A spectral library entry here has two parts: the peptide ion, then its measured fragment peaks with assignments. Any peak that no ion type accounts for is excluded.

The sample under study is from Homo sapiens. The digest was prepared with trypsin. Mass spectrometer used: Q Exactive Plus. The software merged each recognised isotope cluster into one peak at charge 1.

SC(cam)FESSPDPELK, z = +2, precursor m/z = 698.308
[
#1 <peak mz="120.08" i="29"/> immonium F
#2 <peak mz="129.10" i="3"/> y1-H2O
#3 <peak mz="147.11" i="10"/> y1
#4 <peak mz="220.07" i="14"/> a2
#5 <peak mz="248.07" i="71"/> b2
#6 <peak mz="260.20" i="4"/> y2
#7 <peak mz="277.12" i="15"/> internal-FE
#8 <peak mz="308.10" i="3"/> internal-C(cam)F
#9 <peak mz="395.14" i="15"/> b3
#10 <peak mz="486.29" i="62"/> y4
#11 <peak mz="524.18" i="3"/> b4
#12 <peak mz="552.27" i="2"/> internal-PDPEL
#13 <peak mz="785.40" i="20"/> y7
#14 <peak mz="872.43" i="72"/> y8
#15 <peak mz="1001.47" i="44"/> y9
#16 <peak mz="1130.52" i="4"/> y10-H2O
#17 <peak mz="1148.54" i="100"/> y10
]
Probability: 99%

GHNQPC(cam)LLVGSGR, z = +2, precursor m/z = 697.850
[
#1 <peak mz="110.07" i="11"/> immonium H
#2 <peak mz="175.12" i="7"/> y1
#3 <peak mz="195.09" i="82"/> b2
#4 <peak mz="309.13" i="29"/> b3
#5 <peak mz="376.19" i="28"/> y4
#6 <peak mz="437.19" i="42"/> b4
#7 <peak mz="475.26" i="10"/> y5
#8 <peak mz="958.52" i="100"/> y9
#9 <peak mz="1086.57" i="23"/> y10
#10 <peak mz="1200.61" i="86"/> y11
]
Probability: 99%

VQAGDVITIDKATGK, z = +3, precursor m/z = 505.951
[
#1 <peak mz="129.10" i="23"/> y1-H2O
#2 <peak mz="130.09" i="8"/> y1-NH3
#3 <peak mz="147.11" i="13"/> y1
#4 <peak mz="187.11" i="4"/> y2-NH3
#5 <peak mz="200.14" i="3"/> a2
#6 <peak mz="204.13" i="5"/> y2
#7 <peak mz="211.11" i="19"/> b2-NH3
#8 <peak mz="213.16" i="3"/> internal-VI
#9 <peak mz="215.14" i="5"/> internal-IT
#10 <peak mz="228.13" i="42"/> b2
#11 <peak mz="244.09" i="18"/> internal-AGD
#12 <peak mz="244.13" i="3"/> internal-DK
#13 <peak mz="272.12" i="3"/> internal-GDV
#14 <peak mz="299.17" i="5"/> b3
#15 <peak mz="315.16" i="16"/> internal-DKA
#16 <peak mz="343.16" i="17"/> internal-AGDV
#17 <peak mz="417.24" i="12"/> y8++
#18 <peak mz="428.25" i="3"/> internal-IDKA
#19 <peak mz="454.19" i="4"/> b5-NH3
#20 <peak mz="504.31" i="4"/> y5
#21 <peak mz="523.31" i="10"/> y10++
#22 <peak mz="570.28" i="3"/> b6
#23 <peak mz="619.34" i="19"/> y6
#24 <peak mz="708.88" i="4"/> y14++
#25 <peak mz="732.43" i="17"/> y7
#26 <peak mz="833.47" i="69"/> y8
#27 <peak mz="946.55" i="49"/> y9
#28 <peak mz="1217.67" i="28"/> y12
#29 <peak mz="1288.71" i="100"/> y13
#30 <peak mz="1398.75" i="65"/> y14-H2O
]
Probability: 99%